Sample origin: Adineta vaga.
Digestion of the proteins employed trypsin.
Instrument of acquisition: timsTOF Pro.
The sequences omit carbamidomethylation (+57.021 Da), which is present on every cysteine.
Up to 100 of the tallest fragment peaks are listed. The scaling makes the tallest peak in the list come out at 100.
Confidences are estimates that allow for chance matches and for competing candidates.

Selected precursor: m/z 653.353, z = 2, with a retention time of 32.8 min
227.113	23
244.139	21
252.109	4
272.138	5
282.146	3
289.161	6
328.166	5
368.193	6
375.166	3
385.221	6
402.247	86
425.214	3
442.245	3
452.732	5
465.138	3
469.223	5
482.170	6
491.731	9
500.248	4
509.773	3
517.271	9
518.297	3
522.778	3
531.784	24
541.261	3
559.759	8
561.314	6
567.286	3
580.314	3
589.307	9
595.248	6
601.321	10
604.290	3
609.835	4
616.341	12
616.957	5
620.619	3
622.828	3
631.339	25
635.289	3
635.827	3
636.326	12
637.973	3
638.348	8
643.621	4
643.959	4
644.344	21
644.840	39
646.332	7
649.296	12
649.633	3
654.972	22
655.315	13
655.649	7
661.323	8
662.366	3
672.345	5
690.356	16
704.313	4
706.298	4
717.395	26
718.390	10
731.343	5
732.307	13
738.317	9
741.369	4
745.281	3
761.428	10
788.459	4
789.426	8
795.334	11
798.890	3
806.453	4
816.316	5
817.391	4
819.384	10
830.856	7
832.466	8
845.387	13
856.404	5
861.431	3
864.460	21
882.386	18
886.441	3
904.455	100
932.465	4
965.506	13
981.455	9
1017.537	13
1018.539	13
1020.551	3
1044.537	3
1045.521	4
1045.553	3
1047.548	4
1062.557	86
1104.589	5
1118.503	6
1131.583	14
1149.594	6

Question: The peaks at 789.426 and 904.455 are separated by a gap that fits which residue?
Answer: The peaks are 115.029 apart, matching aspartate (D) with residue mass 115.027.

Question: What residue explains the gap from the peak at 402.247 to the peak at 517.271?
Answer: The distance between the peaks is 115.024, which fits the residue mass of aspartate (D), 115.027.

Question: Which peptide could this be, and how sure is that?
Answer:
#1 SRPTFTVDINR 0.99

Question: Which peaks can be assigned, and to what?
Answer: 227.11 is b2-NH3; 244.14 is b2; 272.14 is y2-NH3; 289.16 is y2; 385.22 is y3-NH3; 402.25 is y3; 425.21 is b4-NH3; 442.25 is b4; 452.73 is b8++; 500.25 is y4-NH3; 517.27 is y4; 522.78 is y9-H2O++; 531.78 is y9++; 561.31 is a5; 589.31 is b5; 601.32 is y10-NH3++; 609.84 is y10++; 616.34 is y5; 644.34 is parent-H2O++; 644.84 is parent-NH3++; 661.32 is internal-PTFTVD; 662.37 is a6; 672.35 is b6-H2O; 690.36 is b6; 717.40 is y6; 761.43 is a7; 789.43 is b7; 864.46 is y7; 886.44 is b8-H2O; 904.46 is b8; 965.51 is y8; 1017.54 is b9; 1018.54 is b9 13C; 1044.54 is y9-H2O; 1045.52 is y9-NH3; 1062.56 is y9; 1131.58 is b10

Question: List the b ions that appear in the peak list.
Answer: b2, b4, b5, b6, b7, b8, b9 and b10.